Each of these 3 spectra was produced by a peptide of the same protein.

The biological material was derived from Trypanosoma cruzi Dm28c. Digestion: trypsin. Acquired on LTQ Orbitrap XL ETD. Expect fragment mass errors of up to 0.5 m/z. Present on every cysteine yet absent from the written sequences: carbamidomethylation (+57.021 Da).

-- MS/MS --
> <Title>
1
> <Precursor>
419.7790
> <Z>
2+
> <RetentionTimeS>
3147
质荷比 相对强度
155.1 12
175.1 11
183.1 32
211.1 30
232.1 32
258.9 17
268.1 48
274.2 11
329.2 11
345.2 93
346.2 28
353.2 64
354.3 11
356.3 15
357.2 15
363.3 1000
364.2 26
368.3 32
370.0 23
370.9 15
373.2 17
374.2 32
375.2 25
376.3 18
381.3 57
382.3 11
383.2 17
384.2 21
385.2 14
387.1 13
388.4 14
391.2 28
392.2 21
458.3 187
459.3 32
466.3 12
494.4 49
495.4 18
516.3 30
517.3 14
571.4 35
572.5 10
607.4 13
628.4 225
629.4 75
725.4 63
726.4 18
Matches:
* LPGLILGR (confidence 99%)
Fragment ions: y2 (232.1), y3 (345.2), y4 (458.3), y5 (571.4), y6 (628.4), y7 (725.4), y7++ (363.3), b2 (211.1), b3 (268.1), b4 (381.3), b5 (494.4), a2 (183.1), a4 (353.2), b4 isotope (382.3), y4 isotope (459.3), b5 isotope (495.4), y5 isotope (572.5), y6 isotope (629.4), y7 isotope (726.4)

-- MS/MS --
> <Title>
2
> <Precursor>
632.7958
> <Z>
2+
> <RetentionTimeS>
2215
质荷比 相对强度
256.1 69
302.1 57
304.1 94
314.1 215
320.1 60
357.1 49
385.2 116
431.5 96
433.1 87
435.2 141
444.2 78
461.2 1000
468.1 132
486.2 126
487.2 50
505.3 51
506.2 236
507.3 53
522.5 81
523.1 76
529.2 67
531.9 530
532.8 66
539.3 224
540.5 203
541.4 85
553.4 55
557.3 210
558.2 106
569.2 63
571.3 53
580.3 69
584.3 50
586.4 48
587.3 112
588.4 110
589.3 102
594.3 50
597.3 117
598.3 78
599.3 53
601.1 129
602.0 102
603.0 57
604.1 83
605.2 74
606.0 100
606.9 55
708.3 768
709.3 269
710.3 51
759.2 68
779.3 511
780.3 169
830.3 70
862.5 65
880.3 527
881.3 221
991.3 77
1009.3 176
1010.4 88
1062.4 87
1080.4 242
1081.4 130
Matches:
* ALAETASDAMER (confidence 99%)
Fragment ions: y2 (304.1), y3 (435.2), y4 (506.2), y6 (708.3), y7 (779.3), y8 (880.3), y9 (1009.3), y9++ (505.3), y10 (1080.4), y11++ (597.3), b3 (256.1), b4 (385.2), b5 (486.2), b6 (557.3), b8 (759.2), b9 (830.3), y8-H2O (862.5), y9-H2O (991.3), y10-H2O++ (531.9), b6-H2O (539.3), a4 (357.1), b5 isotope (487.2), y4 isotope (507.3), y6 isotope (709.3), y7 isotope (780.3), y8 isotope (881.3), y9 isotope (1010.4), y10 isotope (1081.4)

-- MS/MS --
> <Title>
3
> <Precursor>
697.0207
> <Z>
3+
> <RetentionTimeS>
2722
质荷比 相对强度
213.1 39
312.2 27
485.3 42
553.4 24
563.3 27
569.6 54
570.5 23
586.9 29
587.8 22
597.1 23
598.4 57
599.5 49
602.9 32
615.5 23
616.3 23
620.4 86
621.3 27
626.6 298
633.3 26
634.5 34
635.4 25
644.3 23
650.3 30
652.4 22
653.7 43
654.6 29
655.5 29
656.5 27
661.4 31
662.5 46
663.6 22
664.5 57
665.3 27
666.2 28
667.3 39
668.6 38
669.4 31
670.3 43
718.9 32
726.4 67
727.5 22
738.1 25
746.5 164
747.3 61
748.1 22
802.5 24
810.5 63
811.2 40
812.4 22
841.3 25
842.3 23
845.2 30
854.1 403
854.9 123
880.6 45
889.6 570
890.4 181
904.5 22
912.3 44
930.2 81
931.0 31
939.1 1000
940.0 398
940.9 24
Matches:
* VIVASQGEEAINAHNAYFR (confidence 99%)
Fragment ions: y3 (485.3), y5 (670.3), y13++ (746.5), y15++ (854.1), y16++ (889.6), y17++ (939.1), y17+++ (626.6), b2 (213.1), b3 (312.2), b6 (598.4), b7 (655.5), y17-H2O++ (930.2), y17-H2O+++ (620.4)

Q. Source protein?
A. Aminopeptidase (TCDM_08696, V5D7P4).

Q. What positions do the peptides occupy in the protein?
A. VIVASQGEEAINAHNAYFR (620-638), ALAETASDAMER (721-732), LPGLILGR (797-804).

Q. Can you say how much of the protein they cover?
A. 4%, that is 39 of 870 residues.